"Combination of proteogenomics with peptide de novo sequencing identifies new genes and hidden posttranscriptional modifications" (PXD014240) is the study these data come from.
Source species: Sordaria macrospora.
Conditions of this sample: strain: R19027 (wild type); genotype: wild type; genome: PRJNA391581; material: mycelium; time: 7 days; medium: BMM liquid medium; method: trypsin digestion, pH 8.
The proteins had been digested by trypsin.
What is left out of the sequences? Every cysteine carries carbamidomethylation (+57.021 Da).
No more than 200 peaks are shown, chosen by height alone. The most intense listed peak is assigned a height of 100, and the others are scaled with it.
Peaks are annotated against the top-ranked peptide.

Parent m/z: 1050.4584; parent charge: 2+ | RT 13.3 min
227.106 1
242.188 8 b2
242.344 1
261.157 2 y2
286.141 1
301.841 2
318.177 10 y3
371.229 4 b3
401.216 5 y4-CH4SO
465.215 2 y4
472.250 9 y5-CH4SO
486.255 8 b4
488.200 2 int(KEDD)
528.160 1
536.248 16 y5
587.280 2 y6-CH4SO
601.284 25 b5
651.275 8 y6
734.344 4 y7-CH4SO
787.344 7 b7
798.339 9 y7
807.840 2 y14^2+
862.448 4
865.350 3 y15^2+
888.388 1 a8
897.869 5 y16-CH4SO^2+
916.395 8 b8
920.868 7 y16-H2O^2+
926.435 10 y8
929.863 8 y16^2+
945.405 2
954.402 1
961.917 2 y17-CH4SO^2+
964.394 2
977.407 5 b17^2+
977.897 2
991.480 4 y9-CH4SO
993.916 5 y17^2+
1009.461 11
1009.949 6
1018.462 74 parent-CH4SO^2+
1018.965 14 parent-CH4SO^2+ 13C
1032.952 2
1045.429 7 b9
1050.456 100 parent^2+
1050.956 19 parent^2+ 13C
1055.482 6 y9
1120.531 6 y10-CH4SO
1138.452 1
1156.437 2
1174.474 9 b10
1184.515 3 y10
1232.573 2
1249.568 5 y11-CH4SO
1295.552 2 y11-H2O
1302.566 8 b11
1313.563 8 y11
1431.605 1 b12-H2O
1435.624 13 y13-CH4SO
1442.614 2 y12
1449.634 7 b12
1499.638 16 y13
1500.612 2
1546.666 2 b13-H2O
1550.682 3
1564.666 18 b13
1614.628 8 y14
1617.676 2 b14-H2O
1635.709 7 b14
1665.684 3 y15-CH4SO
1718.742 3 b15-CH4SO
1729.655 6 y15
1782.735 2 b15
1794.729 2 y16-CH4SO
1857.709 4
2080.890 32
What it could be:
1. LKEDDGEEEEKFDAM[Oxidation]GNK	0.99
Mods: oxidation on M15
Chemical formula: C86H134N22O37S
Monoisotopic mass: 2098.9001 Da
Bond coverage: 17 of 17
Source protein: Elongation factor 3 (SMACR_03040, A0A8S8ZNZ7)
Location: 1000-1017
Species: Sordaria macrospora
Observed mass: 2098.902 Da
Order taken from the database: none